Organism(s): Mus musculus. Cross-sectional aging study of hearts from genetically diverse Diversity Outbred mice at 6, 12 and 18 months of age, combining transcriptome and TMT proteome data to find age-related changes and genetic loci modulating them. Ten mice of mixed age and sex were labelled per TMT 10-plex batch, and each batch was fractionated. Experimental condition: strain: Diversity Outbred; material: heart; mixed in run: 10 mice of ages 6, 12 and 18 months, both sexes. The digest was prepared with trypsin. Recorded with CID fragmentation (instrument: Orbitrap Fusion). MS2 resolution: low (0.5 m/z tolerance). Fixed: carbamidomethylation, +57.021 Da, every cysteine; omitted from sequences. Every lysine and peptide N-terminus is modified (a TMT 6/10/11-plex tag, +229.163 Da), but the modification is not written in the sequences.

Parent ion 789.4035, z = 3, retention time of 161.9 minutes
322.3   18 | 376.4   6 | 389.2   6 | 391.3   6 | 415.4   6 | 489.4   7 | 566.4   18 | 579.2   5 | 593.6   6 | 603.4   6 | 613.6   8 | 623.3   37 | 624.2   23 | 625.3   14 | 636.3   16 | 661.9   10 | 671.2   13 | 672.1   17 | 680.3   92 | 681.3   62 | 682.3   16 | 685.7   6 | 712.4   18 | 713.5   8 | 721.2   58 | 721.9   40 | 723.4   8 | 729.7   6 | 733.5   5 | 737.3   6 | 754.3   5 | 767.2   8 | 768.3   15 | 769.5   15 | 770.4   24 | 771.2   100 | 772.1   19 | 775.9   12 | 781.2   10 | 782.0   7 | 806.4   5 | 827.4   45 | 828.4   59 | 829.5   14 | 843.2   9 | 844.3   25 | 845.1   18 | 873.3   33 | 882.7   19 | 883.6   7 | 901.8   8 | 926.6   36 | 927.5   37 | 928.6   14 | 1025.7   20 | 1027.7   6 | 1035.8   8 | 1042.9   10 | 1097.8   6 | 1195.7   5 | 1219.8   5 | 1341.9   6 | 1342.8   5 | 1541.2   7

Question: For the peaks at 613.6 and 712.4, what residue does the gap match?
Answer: The difference is 98.8, which corresponds to valine (V), residue mass 99.1.

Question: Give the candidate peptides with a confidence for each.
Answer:
* TGPQVGLCLDAVVFGGEDFR (confidence 0.99)

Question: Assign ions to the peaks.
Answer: 680.3 y6 | 828.4 y15²⁺ | 721.2 b12²⁺ | 827.4 y7 | 623.3 y5 | 926.6 y8 | 844.3 b14²⁺ | 770.4 b13²⁺ | 1025.7 y9 | 882.7 b7 | 712.4 b5 | 322.3 y2 | 566.4 y4 | 636.3 b10²⁺ | 671.2 b11²⁺ | 613.6 b4 | 713.5 b5 isotope | 883.6 b7 isotope | 1341.9 b11 | 1342.8 b11 isotope

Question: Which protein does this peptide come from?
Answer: Citramalyl-CoA lyase, mitochondrial (Clybl, Q8R4N0), residues 187 to 206.

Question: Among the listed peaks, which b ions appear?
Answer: b4, b5, b7, b10, b11, b12, b13 and b14.

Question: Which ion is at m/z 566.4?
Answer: m/z: 566.4 | Ion: y4 | Description: the last 4 residues (EDFR), charge 1+

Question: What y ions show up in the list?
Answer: y2, y4, y5, y6, y7, y8, y9 and y15.